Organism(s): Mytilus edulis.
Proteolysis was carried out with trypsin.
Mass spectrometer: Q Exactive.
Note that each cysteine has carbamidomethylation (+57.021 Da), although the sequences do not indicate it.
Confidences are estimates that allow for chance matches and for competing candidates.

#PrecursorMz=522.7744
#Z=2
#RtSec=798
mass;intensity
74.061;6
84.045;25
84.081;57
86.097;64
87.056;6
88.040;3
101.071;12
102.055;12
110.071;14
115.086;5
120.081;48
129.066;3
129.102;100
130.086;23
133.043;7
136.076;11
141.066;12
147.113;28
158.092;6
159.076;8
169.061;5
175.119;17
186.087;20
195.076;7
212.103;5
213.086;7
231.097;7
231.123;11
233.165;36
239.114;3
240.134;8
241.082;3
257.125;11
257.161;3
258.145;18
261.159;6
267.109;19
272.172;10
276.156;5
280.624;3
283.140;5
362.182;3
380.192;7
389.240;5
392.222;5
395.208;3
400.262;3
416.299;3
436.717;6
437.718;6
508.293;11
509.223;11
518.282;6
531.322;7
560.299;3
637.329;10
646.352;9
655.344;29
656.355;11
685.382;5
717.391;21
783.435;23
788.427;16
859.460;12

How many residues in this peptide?
It contains 10 residues.

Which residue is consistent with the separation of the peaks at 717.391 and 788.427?
The distance between the peaks is 71.036, which fits the residue mass of alanine (A), 71.037.

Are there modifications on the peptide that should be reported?
Negative.

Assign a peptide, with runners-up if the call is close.
1) ANAAADDIKR (0.99)

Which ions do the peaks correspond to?
m/z 175.119: y1 +R
m/z 416.299: y3 +IK
m/z 531.322: y4 +D
m/z 646.352: y5 +D
m/z 717.391: y6 +A
m/z 788.427: y7 +A
m/z 859.460: y8 +A
m/z 186.087: b2 +AN
m/z 257.125: b3 +A
m/z 169.061: b2-NH3
m/z 239.114: b3-H2O
m/z 158.092: a2
m/z 84.081: imm. K-NH3
m/z 86.097: imm. L/I
m/z 87.056: imm. N
m/z 88.040: imm. D

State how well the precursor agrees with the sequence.
The theoretical value, m/z 522.7753, yields a relative error of -1.6 ppm.